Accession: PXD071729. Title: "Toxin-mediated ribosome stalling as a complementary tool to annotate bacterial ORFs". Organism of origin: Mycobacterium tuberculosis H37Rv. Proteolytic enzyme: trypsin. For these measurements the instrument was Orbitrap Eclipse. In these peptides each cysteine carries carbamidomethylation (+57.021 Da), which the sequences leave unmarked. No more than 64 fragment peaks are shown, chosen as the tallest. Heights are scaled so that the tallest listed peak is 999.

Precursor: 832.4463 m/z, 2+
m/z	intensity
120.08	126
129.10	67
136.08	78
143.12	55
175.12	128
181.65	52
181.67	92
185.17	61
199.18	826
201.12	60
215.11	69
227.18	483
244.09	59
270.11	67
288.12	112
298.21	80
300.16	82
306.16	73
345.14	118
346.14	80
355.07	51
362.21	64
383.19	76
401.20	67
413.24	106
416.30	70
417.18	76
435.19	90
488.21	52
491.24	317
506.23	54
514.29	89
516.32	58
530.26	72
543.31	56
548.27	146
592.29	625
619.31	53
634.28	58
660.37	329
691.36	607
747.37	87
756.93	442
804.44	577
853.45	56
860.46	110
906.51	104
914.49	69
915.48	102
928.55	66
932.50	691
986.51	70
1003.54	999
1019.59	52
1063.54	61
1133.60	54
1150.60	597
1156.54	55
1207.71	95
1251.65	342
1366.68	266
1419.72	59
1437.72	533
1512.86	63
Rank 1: IIADTFAQLVTGQMR (confidence 99%)
Modifications: none
Elemental formula: C73H122N20O22S
Theoretical neutral mass: 1662.8763 Da
Share of listed intensity explained: 73%
Bond coverage: 12 of 14
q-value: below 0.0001
Source protein: Nonaprenyl diphosphate synthase (grcC1, O06428)
Residues: 146-160
Protein's organism: Mycobacterium tuberculosis
Neutral mass: 1662.878 Da
Explained peaks: 1003.54 -> y9+; 199.18 -> a2+; 932.50 -> y8+; 592.29 -> y5+; 691.36 -> y6+; 1150.60 -> y10+; 804.44 -> y7+; 1437.72 -> y13+; 227.18 -> b2+; 1251.65 -> y11+; 491.24 -> y4+; 1366.68 -> y12+; 175.12 -> y1+; 120.08 -> imm F; 288.12 -> internal-ADT; 860.46 -> b8+; 413.24 -> b4+; 915.48 -> y8-NH3+; 435.19 -> internal-ADTF; 514.29 -> b5+; 300.16 -> internal-IAD; 298.21 -> b3+; 306.16 -> y2+; 986.51 -> y9-NH3+; 914.49 -> y8-H2O+; 270.11 -> internal-ADT-H2O; 401.20 -> internal-IADT; 201.12 -> internal-VT; 1419.72 -> y13-H2O+